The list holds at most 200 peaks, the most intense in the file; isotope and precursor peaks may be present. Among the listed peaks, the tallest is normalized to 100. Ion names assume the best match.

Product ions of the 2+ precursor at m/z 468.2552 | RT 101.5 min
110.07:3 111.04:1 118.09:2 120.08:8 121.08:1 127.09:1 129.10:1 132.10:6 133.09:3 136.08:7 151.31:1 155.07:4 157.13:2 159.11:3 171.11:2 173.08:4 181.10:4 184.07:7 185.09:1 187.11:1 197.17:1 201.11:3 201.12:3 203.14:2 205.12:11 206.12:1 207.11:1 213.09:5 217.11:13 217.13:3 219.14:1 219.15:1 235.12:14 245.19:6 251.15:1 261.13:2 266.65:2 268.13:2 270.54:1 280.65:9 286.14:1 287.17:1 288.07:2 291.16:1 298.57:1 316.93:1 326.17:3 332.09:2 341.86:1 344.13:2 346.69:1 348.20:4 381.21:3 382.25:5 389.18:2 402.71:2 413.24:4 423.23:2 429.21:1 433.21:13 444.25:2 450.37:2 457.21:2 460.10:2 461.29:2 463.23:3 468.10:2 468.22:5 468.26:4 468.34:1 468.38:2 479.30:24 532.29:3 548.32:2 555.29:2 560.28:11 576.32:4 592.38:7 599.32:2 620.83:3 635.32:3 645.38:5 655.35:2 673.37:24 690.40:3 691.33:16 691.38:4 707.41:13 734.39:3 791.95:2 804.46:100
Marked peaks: 110.07 (imm H) | 132.10 (y1) | 185.09 (PD-CO internal) | 201.11 (a2) | 213.09 (PD internal) | 235.12 (PH internal) | 245.19 (y2) | 251.15 (HL internal) | 326.17 (PDL internal) | 344.13 (b3) | 348.20 (LPH internal) | 382.25 (y3) | 402.71 (b7 2+) | 423.23 (PDLP internal) | 429.21 (a4) | 457.21 (b4) | 461.29 (y4-H2O) | 463.23 (DLPH internal) | 468.26 (precursor 2+) | 479.30 (y4) | 560.28 (PDLPH internal) | 592.38 (y5) | 673.37 (PDLPHL internal) | 691.33 (b6) | 707.41 (y6) | 804.46 (y7)
ID: MPDLPHLL
Probability: 0.99
Elemental formula: C43H70N10O11S | Precursor error: +1.3 ppm | Protein match: Ras and Rab interactor-like protein (RINL, Q6ZS11) | Position in protein: 115-122 | Taxon: Homo sapiens | Observed mass: 934.496 Da

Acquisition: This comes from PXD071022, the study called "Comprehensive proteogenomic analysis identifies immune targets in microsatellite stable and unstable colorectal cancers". The specimen is from Homo sapiens. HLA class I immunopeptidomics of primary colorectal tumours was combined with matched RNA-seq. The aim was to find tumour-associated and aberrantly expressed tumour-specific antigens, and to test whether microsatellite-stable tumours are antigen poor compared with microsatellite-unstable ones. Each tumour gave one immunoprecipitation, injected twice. Data were acquired on peptides that had not been treated with a protease. The peptides were measured on Orbitrap Ascend.